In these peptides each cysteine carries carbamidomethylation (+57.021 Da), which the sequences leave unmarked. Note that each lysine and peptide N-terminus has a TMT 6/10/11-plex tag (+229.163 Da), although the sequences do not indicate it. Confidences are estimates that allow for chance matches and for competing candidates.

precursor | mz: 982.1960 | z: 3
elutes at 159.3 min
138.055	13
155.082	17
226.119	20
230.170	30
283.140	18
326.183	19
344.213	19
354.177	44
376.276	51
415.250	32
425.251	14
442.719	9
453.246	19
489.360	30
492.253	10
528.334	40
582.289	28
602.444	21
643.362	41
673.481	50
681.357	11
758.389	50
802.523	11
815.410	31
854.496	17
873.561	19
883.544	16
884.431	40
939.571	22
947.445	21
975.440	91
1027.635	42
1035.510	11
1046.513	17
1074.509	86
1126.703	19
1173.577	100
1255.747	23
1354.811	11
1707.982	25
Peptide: NAIDDGCVVPGAGAVEVAM[+15.9949]AEALIK
Certainty: highly likely, 90%
Modifications: oxidation on M19; Monoisotopic mass: 2943.5451 Da; Explained intensity: 82%; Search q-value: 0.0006; From protein: T-complex protein 1 subunit zeta (CCT6A, P40227); Taxon: Homo sapiens; Precursor neutral mass: 2943.566 Da; Order not shown by the fragments: P10-M19
Peak labels: 1173.577 -> b9, 975.440 -> b7, 1074.509 -> b8, 376.276 -> y1, 758.389 -> b5, 673.481 -> y4, 354.177 -> int PGAGA, 1027.635 -> y8-CH4SO, 643.362 -> b4, 528.334 -> b3, 415.250 -> b2, 815.410 -> b6, 230.170 -> whole tag, 489.360 -> y2, 1707.982 -> y16-CH4SO, 1255.747 -> y10-CH4SO, 947.445 -> a7, 602.444 -> y3, 226.119 -> int PGA, 453.246 -> int PGAGAV, 1126.703 -> y9-CH4SO, 873.561 -> y6, 344.213 -> b1, 283.140 -> int PGAG, 1046.513 -> a8, 155.082 -> int PG, 802.523 -> y5, 1354.811 -> y11-CH4SO

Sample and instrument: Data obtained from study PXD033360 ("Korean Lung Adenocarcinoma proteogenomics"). The sample derives from Homo sapiens. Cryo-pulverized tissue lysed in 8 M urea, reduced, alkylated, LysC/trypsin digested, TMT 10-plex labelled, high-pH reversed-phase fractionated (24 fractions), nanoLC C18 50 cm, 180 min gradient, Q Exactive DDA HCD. Conditions of this sample: material: lung tissue; clinical group: never-smoker lung adenocarcinoma without EGFR or ALK alteration; extract: tryptic peptides, high-pH reversed-phase fraction, global proteome; fraction: 9. Peptides were produced with trypsin as the protease. How were the spectra acquired? On Q Exactive, using HCD.